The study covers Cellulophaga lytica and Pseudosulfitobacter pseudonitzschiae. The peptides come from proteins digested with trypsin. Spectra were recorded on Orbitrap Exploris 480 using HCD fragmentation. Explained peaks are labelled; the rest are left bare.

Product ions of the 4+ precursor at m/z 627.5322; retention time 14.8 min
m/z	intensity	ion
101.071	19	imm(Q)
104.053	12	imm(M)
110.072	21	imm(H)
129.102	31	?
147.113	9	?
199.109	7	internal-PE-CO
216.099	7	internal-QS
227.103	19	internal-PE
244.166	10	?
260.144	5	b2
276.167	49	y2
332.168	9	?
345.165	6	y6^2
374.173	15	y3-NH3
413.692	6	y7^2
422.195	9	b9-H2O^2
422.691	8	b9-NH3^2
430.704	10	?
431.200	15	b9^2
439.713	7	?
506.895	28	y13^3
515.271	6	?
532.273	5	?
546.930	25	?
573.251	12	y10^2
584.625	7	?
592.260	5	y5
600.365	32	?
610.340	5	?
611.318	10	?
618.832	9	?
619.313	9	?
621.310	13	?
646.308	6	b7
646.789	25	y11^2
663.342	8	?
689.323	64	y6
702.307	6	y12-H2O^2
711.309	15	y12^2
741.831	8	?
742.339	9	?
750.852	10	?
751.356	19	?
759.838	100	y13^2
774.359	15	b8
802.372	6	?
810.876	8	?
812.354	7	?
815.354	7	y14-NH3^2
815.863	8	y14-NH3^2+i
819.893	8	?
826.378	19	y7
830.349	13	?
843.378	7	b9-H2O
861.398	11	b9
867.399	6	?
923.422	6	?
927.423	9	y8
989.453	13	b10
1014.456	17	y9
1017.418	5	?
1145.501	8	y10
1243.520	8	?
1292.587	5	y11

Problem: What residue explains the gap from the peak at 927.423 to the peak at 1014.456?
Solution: Here the gap is 87.033, a match for serine (S) with its residue mass of 87.032.

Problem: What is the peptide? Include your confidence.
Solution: MKANSGGQSQPEFMSTHPSNDTR (0.99)

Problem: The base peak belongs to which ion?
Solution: At m/z 759.838: y13^2, corresponding to the last 13 residues (PEFMSTHPSNDTR), charge 2+.

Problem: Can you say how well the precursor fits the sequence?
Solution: Referenced to the computed m/z of 627.5314, the error is +1.3 ppm.